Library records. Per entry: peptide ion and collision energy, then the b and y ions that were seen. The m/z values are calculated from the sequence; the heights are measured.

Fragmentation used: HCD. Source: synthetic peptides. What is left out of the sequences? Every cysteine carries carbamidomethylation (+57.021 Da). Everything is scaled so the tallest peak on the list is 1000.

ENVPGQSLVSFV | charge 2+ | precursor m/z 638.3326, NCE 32
118.086 143 "y1", 244.093 1000 "b2", 265.155 664 "y2", 343.161 249 "b3", 451.255 57 "y4", 625.294 97 "b6", 712.326 255 "b7", 825.410 314 "b8", 924.479 172 "b9", 933.504 453 "y9",
1011.511 113 "b10"

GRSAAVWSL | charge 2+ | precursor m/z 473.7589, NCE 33
132.102 386 "y1", 214.130 24 "b2", 219.134 560 "y2", 301.162 18 "b3", 364.696 37 "b7 2+", 372.199 16 "b4", 405.213 27 "y3", 408.212 22 "b8 2+", 443.236 244 "b5", 542.305 1000 "b6",
728.384 529 "b7", 815.416 191 "b8"

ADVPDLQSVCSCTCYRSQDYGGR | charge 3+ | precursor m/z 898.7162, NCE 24
187.071 93 "b2", 286.140 132 "b3", 452.225 100 "y4", 611.304 53 "b6", 739.362 41 "b7", 805.328 76 "y13 2+", 826.394 35 "b8", 885.343 478 "y14 2+", 934.877 203 "y15 2+", 978.393 741 "y16 2+",
1042.423 487 "y17 2+", 1098.965 303 "y18 2+", 1156.478 241 "y19 2+", 1205.005 1000 "y20 2+"

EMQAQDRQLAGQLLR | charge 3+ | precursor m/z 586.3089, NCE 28
175.119 48 "y1", 261.090 50 "b2", 265.176 10 "y4 2+", 288.203 29 "y2", 293.687 10 "y5 2+", 329.206 20 "y6 2+", 385.748 9 "y7 2+", 389.149 37 "b3", 401.287 67 "y3", 430.190 20 "b7 2+",
460.186 13 "b4", 494.219 13 "b8 2+", 527.828 120 "y9 2+", 529.346 49 "y4", 550.761 14 "b9 2+", 585.341 359 "y10 2+", 586.367 587 "y5", 649.370 454 "y11 2+", 657.404 452 "y6", 684.889 1000 "y12 2+",
748.918 720 "y13 2+", 770.488 69 "y7", 814.438 35 "y14 2+", 859.373 10 "b7", 898.547 16 "y8", 987.431 16 "b8"

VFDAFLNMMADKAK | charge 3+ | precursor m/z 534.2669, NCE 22
147.113 6 "y1", 173.626 2 "y3 2+", 218.150 3 "y2", 247.144 138 "b2", 332.178 5 "y6 2+", 346.245 10 "y3", 362.171 33 "b3", 397.699 7 "y7 2+", 433.208 9 "b4", 454.720 7 "y8 2+",
461.272 6 "y4", 511.262 24 "y9 2+", 532.309 28 "y5", 580.277 10 "b5", 584.796 66 "y10 2+", 620.315 96 "y11 2+", 663.349 26 "y6", 677.828 1000 "y12 2+", 693.361 7 "b6", 751.363 426 "y13 2+",
794.390 12 "y7", 807.404 11 "b7", 908.433 23 "y8", 938.444 8 "b8", 1021.517 11 "y9", 1168.585 2 "y10"

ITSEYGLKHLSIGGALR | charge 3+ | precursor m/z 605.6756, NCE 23
175.119 18 "y1", 215.139 270 "b2", 393.745 32 "y8 2+", 416.262 20 "y4", 431.214 86 "b4", 462.275 103 "y9 2+", 473.283 201 "y5", 515.272 50 "b9 2+", 526.322 21 "y10 2+", 571.814 216 "b10 2+",
586.367 111 "y6", 594.277 96 "b5", 611.375 191 "y12 2+", 615.330 121 "b11 2+", 671.872 117 "b12 2+", 673.399 243 "y7", 692.907 250 "y13 2+", 757.428 91 "y14 2+", 786.483 79 "y8", 800.944 1000 "y15 2+",
820.954 27 "b16 2+", 851.468 421 "y16 2+"

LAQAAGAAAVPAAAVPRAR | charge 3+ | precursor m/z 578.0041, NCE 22
185.128 80 "b2", 313.187 161 "b3", 384.224 152 "b4", 454.775 37 "y9 2+", 455.261 298 "b5", 504.309 89 "y10 2+", 512.283 49 "b6", 539.828 184 "y11 2+", 575.346 447 "y12 2+", 583.320 64 "b7",
610.865 173 "y13 2+", 639.375 1000 "y14 2+", 654.357 53 "b8", 674.894 663 "y15 2+", 710.413 558 "y16 2+", 774.442 94 "y17 2+"

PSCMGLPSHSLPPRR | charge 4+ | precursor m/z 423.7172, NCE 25
175.119 129 "y1", 185.092 91 "b2", 288.172 109 "y7 3+", 345.123 44 "b3", 349.533 488 "y9 3+", 363.224 82 "y6 2+", 431.754 143 "y7 2+", 475.270 248 "y8 2+", 503.259 95 "y13 3+", 523.796 1000 "y9 2+",
525.326 57 "y4", 532.270 28 "y14 3+", 533.185 160 "b5", 580.338 35 "y10 2+", 608.849 358 "y11 2+", 646.269 101 "b6", 674.369 274 "y12 2+"